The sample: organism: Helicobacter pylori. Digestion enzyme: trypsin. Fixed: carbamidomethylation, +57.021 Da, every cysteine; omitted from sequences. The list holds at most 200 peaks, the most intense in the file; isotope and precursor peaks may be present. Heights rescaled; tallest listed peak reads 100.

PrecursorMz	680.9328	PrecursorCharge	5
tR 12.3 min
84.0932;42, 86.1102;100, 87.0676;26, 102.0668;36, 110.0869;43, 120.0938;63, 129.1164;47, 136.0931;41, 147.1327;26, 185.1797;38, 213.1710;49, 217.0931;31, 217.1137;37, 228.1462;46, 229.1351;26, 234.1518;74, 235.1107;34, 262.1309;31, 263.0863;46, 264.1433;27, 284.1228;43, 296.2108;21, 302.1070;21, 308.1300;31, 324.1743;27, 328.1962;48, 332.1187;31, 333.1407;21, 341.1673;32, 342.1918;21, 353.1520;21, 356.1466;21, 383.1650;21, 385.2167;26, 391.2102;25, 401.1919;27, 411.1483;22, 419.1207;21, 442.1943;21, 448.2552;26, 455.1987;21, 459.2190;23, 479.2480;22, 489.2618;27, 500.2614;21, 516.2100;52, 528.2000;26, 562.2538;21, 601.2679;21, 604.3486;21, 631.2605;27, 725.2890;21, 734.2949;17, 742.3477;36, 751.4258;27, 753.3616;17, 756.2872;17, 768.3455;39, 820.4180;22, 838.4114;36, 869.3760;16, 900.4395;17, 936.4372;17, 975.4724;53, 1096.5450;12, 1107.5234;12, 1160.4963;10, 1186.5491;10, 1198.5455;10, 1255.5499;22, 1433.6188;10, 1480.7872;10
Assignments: 234.1518 y2, 975.4724 y9, 516.2100 internal PSSED, 213.1710 b2, 328.1962 b3, 217.1137 y2-NH3, 838.4114 y8, 308.1300 internal SGY, 332.1187 internal SED, 489.2618 internal NLNF, 631.2605 b6-H2O, 324.1743 internal VHS, 751.4258 y7, 448.2552 y4, 391.2102 internal YLN, 479.2480 y9-H2O(2+), 820.4180 y8-H2O, 604.3486 y6, 562.2538 b5, 869.3760 b8, 1096.5450 y20(2+)
Rank 1: VIDM(+15.99)SSGYLNLNFVEPSSEDIVHSFGVDVSK, probable, 90%
Modifications: oxidation on M4
Monoisotopic mass: 3399.6181 Da
Mass error: +2.8 ppm
Share of listed intensity explained: 33%
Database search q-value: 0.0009
Protein match: Neuraminyllactose-binding hemagglutinin (F7218_05985, A0A7K1P149)
Position in protein: 145-175
Protein's organism: Helicobacter pylori
Precursor neutral mass: 3399.628 Da
Residues whose order the peaks leave open: V1-I2, M4-S5, S6-Y8, L9-L11, N12-V22, G26-V27, D28-V29, S30-K31